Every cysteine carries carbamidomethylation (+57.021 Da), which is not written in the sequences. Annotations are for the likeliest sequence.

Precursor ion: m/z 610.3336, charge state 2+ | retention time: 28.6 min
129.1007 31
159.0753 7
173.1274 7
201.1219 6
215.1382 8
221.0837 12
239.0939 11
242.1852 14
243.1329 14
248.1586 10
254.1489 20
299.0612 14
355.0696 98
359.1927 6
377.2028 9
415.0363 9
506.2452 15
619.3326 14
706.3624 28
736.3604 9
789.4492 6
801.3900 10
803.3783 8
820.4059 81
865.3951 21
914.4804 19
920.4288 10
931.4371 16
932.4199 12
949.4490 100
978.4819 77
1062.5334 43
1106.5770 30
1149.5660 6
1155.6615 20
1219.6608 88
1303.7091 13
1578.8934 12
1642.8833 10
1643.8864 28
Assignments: 736.36 y6 | 865.40 y7 +E | 978.48 y8 +L | 1106.58 y9 +K | 242.19 b2 +LK | 129.10 y1-H2O | 201.12 y2-NH3 | 914.48 y8-CH4SO | 1219.66 parent
Proposed peptide: LKLEEEIM[Oxidation]AK (prob. 90%)
Formula: C53H94N12O18S
Monoisotopic mass: 1218.6530 Da
Explained intensity: 31%
Cleavages seen: 4 of 9
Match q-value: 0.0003
Order not fixed by the main ion series: E5-K10

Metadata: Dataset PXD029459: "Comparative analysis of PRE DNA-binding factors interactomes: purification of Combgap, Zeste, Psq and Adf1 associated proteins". Sample from Drosophila melanogaster. Sample details: strain: S2 cells; material: nuclear extract; extract: immunoprecipitation eluate. Protease used: trypsin. Instrument used: Orbitrap Fusion Lumos.